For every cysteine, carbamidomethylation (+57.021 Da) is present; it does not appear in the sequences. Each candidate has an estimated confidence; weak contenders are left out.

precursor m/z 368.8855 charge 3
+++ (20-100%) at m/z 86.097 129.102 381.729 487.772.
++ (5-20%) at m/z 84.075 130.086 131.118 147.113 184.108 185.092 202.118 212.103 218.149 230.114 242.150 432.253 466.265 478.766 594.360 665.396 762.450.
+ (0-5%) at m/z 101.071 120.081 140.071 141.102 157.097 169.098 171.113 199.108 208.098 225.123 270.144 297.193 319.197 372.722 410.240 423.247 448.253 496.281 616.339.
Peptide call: IQTPAKFTAK (prob. 0.99)
Calculated monoisotopic mass: 1103.6339 Da
Precursor mass error: +0.7 ppm
Matched intensity: 83%
Bonds covered: 9 of 9
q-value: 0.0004
Measured neutral mass: 1103.635 Da
Residues whose order the peaks leave open: none
Assigned peaks:
86.097	imm. L/I
101.071	imm. Q
120.081	imm. F
129.102	y1-H2O
130.086	y1-NH3
141.102	int. PA-CO
147.113	y1
169.098	int. PA
171.113	int. TP-CO
199.108	int. TP
202.118	int. QT-CO
212.103	int. QT-H2O
218.149	y2
225.123	b2-NH3
230.114	int. QT
242.150	b2
270.144	int. TPA
297.193	int. PAK
319.197	y3
372.722	y7-H2O 2+
381.729	y7 2+
423.247	y8-H2O 2+
432.253	y8 2+
448.253	y4-H2O
466.265	y4
487.772	y9-NH3 2+
496.281	y9 2+
594.360	y5
665.396	y6
762.450	y7

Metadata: The origin of the sample is Xenopus laevis. The digesting enzyme was trypsin. Source instrument: Q Exactive.